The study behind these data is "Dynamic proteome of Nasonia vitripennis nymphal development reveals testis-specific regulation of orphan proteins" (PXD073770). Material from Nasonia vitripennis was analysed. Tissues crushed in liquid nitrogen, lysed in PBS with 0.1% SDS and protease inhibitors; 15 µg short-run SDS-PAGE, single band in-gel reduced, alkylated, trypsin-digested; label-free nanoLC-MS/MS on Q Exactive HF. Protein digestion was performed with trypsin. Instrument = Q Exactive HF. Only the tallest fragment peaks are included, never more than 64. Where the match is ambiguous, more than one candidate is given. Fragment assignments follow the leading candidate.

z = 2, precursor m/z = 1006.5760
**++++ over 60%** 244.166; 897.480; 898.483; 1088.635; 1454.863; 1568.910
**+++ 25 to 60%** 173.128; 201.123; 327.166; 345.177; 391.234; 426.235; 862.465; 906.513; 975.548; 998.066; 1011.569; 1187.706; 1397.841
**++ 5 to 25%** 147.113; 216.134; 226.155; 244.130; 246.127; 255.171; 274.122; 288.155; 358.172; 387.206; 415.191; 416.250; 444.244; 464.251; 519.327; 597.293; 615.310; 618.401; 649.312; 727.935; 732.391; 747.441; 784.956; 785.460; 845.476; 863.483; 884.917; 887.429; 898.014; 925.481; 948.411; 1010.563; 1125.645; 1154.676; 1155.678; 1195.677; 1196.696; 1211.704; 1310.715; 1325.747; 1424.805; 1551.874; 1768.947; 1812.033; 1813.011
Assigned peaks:
| m/z | ion |
|---|---|
| 147.113 | y1 |
| 173.128 | a2 |
| 201.123 | b2 |
| 226.155 | y2-H2O |
| 244.130 | internal VSG |
| 244.166 | y2 |
| 288.155 | b3 |
| 327.166 | b4-H2O |
| 345.177 | b4 |
| 358.172 | internal SGVN |
| 391.234 | y3 |
| 416.250 | a5 |
| 426.235 | b5-H2O |
| 444.244 | b5 |
| 519.327 | y4 |
| 597.293 | b7-H2O |
| 615.310 | b7 |
| 618.401 | y5 |
| 727.935 | y13²⁺ |
| 747.441 | y6 |
| 784.956 | y14²⁺ |
| 785.460 | y14²⁺ M+1 |
| 862.465 | y7 |
| 898.014 | y17-NH3²⁺ |
| 906.513 | y17²⁺ |
| 975.548 | y8 |
| 998.066 | prec-NH3²⁺ |
| 1088.635 | y9 |
| 1187.706 | y10 |
| 1397.841 | y12 |
| 1454.863 | y13 |
| 1551.874 | y14-NH3 |
| 1568.910 | y14 |
| 1812.033 | y17 |
Candidate: TVSGVNGPLVILDEVKFPK, probability 99%
Formula: C93H154N22O27
Calculated mass: 2011.1354 Da
Backbone bonds with an ion: 16 of 18
Protein: Vacuolar proton pump subunit B (A0A7M7QG82)
Residues: 33-51